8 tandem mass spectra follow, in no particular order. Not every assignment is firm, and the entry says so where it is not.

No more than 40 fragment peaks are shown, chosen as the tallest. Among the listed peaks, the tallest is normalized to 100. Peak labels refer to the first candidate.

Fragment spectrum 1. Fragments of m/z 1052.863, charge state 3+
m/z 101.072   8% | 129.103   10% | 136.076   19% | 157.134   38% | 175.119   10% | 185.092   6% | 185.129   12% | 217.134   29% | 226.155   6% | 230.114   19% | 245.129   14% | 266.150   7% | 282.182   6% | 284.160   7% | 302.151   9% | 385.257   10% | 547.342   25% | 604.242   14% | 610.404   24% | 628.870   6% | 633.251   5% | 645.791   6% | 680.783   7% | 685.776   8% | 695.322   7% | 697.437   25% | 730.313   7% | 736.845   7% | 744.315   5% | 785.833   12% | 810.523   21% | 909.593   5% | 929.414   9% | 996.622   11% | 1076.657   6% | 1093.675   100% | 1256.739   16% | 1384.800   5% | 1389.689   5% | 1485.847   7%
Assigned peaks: y1 +R (175.12); y3 +PL (385.26); y5 +PK (610.40); y6 +S (697.44); y7 +L (810.52); y8 +V (909.59); y9 +S (996.62); y10 +P (1093.68); y10 2+ (547.34); y11 +Y (1256.74); y11 2+ (628.87); y12 +Q (1384.80); y13 +T (1485.85); b2 +AL (185.13); b3 +P (282.18); y10-NH3 (1076.66); a2 (157.13); internal PS (185.09); internal PF-CO (217.13); internal PK (226.16); internal TQ (230.11); internal PF (245.13); internal PSV-H2O (266.15); internal PSV (284.16); internal PFG (302.15); internal PFGSED (633.25); immonium Q (101.07); immonium Y (136.08)
Ranked matches:
1. ALPFGSEDARS(ph)PTYVTQYPSVLSPKPLR (50%)
2. ALPFGS(ph)EDARSPTYVTQYPSVLSPKPLR (25%)
3. ALPFGSEDARSPT(ph)YVTQYPSVLSPKPLR (10%)
Positional isomers that this scan does not fully resolve.
From protein: Glycogenin (gnn, V5ILS6)

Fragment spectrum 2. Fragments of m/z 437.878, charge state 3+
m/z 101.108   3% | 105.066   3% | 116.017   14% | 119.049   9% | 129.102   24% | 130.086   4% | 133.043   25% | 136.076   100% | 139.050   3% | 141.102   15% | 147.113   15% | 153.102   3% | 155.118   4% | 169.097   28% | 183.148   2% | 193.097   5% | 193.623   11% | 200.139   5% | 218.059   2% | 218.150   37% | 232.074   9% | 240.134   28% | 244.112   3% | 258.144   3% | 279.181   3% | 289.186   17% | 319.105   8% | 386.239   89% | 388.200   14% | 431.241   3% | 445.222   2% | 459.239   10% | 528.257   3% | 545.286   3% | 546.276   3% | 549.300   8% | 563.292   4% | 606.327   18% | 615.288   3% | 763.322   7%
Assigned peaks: y1 +K (147.11); y2 +A (218.15); y3 +A (289.19); y4 +P (386.24); y4 2+ (193.62); y5 +Y (549.30); y6 +G (606.33); b3 +KVC(cam) (388.20); b4 +A (459.24); b5 +S (546.28); b7 +C(cam)G (763.32); y1-H2O (129.10); y1-NH3 (130.09); y2-H2O (200.14); b5-H2O (528.26); a1 (101.11); a4 (431.24); internal PA-CO (141.10); internal PA (169.10); internal C(cam)G (218.06); internal C(cam)A (232.07); internal PAA (240.13); internal C(cam)AS (319.11); immonium C(cam) (133.04); immonium Y (136.08)
Ranked matches:
1. KVC(cam)ASC(cam)GYPAAK (99%)
PTMs: carbamidomethylation on C3 and carbamidomethylation on C6; Monoisotopic mass: 1310.6111 Da; Bond coverage: 9 of 11; From protein: Ribosomal protein L37 (NCU01966, V5IQ48)

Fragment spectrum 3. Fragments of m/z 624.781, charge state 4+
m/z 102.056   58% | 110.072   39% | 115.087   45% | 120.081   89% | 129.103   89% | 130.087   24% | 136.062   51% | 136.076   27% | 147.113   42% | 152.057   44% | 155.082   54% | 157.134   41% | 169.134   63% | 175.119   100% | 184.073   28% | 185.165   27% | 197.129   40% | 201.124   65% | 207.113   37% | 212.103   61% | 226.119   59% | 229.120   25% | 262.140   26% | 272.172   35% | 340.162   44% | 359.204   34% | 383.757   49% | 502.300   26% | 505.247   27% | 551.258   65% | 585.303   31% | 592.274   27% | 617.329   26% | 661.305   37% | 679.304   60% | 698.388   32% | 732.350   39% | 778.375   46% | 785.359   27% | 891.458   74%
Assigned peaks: y1 +R (175.12); y3 +PS (359.20); y12 2+ (661.31); immonium H (110.07)
Ranked matches:
1. QSSAQPQT(ph)PGLPMTNSSHAHPSR (45%)
2. QS(ph)SAQPQTPGLPMTNSSHAHPSR (10%)
3. QSS(ph)AQPQTPGLPMTNSSHAHPSR (5%)
Positional isomers that this scan does not fully resolve.

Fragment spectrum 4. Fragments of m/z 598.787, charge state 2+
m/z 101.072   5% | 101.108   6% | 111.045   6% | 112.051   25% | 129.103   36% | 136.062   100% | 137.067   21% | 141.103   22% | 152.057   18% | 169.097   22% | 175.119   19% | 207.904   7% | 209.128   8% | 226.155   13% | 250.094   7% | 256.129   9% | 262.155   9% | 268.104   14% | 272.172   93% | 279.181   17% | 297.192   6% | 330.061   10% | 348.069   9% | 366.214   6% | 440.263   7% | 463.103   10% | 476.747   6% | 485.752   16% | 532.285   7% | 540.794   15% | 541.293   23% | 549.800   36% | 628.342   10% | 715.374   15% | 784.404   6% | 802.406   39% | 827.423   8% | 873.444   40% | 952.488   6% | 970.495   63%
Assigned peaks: y1 +R (175.12); y2 +P (272.17); b2 +KP (226.16); b3 +A (297.19); y4-H3PO4 (440.26); y6-H3PO4 (628.34); y7-H3PO4 (715.37); y8-H3PO4 (802.41); y9-H3PO4 (873.44); y10-H3PO4 (970.50); y10-H3PO4 2+ (485.75); b2-NH3 (209.13); b3-H2O (279.18); b4-H2O (366.21); b9-H3PO4 (827.42); a1 (101.11); precursor-H3PO4 2+ (549.80); internal PA-CO (141.10); internal PA (169.10); internal PAS (256.13)
Ranked matches:
1. KPASSSTVS(ph)PR (95%)
PTMs: phosphorylation on S9; Monoisotopic mass: 1195.5598 Da; Bond coverage: 4 of 10; From protein: ELK domain-containing protein (NCU04826, Q7S6K9)

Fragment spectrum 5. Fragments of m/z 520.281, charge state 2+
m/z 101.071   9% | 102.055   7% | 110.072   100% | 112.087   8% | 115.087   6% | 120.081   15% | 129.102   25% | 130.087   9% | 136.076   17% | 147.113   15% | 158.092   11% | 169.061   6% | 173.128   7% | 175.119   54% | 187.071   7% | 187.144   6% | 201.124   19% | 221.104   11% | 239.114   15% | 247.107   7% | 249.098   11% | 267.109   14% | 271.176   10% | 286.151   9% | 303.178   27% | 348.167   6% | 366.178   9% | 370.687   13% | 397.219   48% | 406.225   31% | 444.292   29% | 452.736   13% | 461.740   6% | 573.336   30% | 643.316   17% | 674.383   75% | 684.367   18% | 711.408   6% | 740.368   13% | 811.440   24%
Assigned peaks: y1 +R (175.12); y4 +GVL (444.29); y5 +E (573.34); y6 +T (674.38); y7 +H (811.44); y7 2+ (406.23); b3 +VEH (366.18); y1-NH3 (158.09); y2-NH3 (271.18); y7-H2O 2+ (397.22); y8-H2O 2+ (461.74); b3-H2O (348.17); a2 (201.12); internal EG-H2O (169.06); internal EG (187.07); internal HT-H2O (221.10); internal HT (239.11); internal EH-H2O (249.10); internal EH (267.11); immonium E (102.06); immonium H (110.07); immonium R-NH3 (112.09)
Ranked matches:
1. VEHTEGVLR (99%)
PTMs: none; Monoisotopic mass: 1038.5458 Da; Bond coverage: 5 of 8; From protein: ATP citrate synthase (NCU06783, V5IN52)

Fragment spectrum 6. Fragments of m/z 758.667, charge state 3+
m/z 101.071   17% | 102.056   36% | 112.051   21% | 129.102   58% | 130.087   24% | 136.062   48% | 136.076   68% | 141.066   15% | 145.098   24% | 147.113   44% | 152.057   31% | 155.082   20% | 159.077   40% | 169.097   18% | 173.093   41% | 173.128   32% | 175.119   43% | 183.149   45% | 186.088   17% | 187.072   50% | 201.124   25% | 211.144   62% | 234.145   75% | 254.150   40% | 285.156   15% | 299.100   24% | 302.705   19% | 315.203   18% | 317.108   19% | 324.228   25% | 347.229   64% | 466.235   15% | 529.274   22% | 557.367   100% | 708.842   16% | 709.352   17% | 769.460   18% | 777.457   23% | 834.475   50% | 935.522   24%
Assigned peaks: y1 +K (147.11); y2 +S (234.15); y3 +I (347.23); y5 +PI (557.37); y7 +GY (777.46); y8 +G (834.48); y9 +T (935.52); b2 +AT (173.09); y1-H2O (129.10); y1-NH3 (130.09); b2-H2O (155.08); b3-H2O (254.15); a2 (145.10); internal TG-H2O (141.07); internal TG (159.08); internal TV-CO (173.13); internal PI-CO (183.15); internal GQ (186.09); internal GE (187.07); internal TV (201.12); internal PI (211.14); internal VGQ (285.16); internal PII (324.23); immonium Q (101.07); immonium E (102.06); immonium Y (136.08)
Ranked matches:
1. ATVGQNNGS(ph)EDGETGGYPIISK (85%)
PTMs: phosphorylation on S9; Monoisotopic mass: 2272.9849 Da; Bond coverage: 8 of 21; From protein: choline-phosphate cytidylyltransferase (NCU03880, Q7RXH0)

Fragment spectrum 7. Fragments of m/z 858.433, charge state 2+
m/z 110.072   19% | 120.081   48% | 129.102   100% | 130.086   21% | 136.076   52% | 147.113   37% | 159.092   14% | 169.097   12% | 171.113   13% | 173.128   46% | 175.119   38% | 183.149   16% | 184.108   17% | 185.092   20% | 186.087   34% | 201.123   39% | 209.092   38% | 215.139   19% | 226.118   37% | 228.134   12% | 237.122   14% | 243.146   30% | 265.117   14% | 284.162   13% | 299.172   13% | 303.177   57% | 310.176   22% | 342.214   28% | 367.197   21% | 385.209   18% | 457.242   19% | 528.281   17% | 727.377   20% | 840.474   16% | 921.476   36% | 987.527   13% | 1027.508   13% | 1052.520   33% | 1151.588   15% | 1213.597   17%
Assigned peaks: y1 +R (175.12); y2 +Q (303.18); y8 (921.48); y9 +M (1052.52); y10 +V (1151.59); b2 +IG (171.11); immonium Y (136.08)
Ranked matches:
1. IGSGSYVMGYVLADQR (90%)
PTMs: none; Monoisotopic mass: 1714.8349 Da; Bond coverage: 6 of 15; From protein: Ca3427-like PBP 2 domain-containing protein (NCU07738, Q7S0V4)

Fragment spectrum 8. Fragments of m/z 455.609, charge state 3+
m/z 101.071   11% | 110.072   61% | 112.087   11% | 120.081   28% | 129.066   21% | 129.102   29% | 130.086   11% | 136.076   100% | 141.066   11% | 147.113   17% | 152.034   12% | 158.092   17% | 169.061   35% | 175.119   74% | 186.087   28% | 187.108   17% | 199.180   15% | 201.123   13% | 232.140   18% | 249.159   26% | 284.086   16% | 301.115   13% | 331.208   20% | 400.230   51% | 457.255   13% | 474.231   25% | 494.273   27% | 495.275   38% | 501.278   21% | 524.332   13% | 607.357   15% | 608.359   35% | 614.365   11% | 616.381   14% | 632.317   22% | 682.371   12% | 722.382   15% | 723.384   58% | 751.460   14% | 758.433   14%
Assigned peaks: y1 +R (175.12); y3 +PQ (400.23); y4 +T (501.28); y5 +L (614.37); b5 (524.33); b7 +LN (751.46); y1-NH3 (158.09); immonium Q (101.07); immonium R-NH3 (112.09)
Ranked matches:
1. KRPAALNLTPQR (90%)
PTMs: none; Monoisotopic mass: 1363.8048 Da; Bond coverage: 5 of 11; From protein: Hyphal anastamosis-8 protein (ham-8, Q7SEK3)

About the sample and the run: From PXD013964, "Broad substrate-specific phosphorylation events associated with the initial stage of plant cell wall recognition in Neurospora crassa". This one is from Neurospora crassa. The study asks how Neurospora crassa changes protein phosphorylation in the first minutes after sensing plant cell wall-related sugars. Sucrose-grown wild-type mycelium was starved briefly, then shifted for 2 min to D-galacturonic acid plus L-rhamnose, D-glucose, D-xylose, cellobiose or glucomannodextrins, or kept for 1 h without carbon, with 4 biological replicates. Global proteome and IMAC-enriched phosphoproteome were measured label-free. Enzymatic digestion was performed using trypsin. The experiment used Q Exactive as its mass spectrometer.